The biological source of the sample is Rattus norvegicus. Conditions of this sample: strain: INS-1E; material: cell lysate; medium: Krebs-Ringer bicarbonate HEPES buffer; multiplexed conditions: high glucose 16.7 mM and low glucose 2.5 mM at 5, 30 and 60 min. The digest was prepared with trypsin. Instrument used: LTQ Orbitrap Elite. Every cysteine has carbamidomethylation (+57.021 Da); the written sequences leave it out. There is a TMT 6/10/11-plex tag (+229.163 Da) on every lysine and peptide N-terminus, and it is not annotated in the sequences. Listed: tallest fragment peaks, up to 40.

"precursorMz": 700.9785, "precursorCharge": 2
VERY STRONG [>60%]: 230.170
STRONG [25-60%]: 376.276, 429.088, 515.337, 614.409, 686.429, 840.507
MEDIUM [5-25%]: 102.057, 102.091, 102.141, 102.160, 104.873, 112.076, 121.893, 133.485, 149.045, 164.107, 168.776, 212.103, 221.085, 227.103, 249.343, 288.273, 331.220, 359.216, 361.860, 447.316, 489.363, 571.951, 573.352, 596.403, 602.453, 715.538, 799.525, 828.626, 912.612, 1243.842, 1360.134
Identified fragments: 376.276: y1 +K | 489.363: y2 +L | 602.453: y3 +L | 715.538: y4 +L | 828.626: y5 +I | 359.216: b1 +E | 573.352: b3 +TL | 686.429: b4 +I | 799.525: b5 +L | 912.612: b6 +L | 331.220: a1 | 102.057: imm(E)
Leading candidate: ETLILLLK
Est. probability: 0.65
Not ruled out: ETLLLLLK, probability 0.30
These differ only by I and L, which have the same mass.
Neutral mass: 1399.942 Da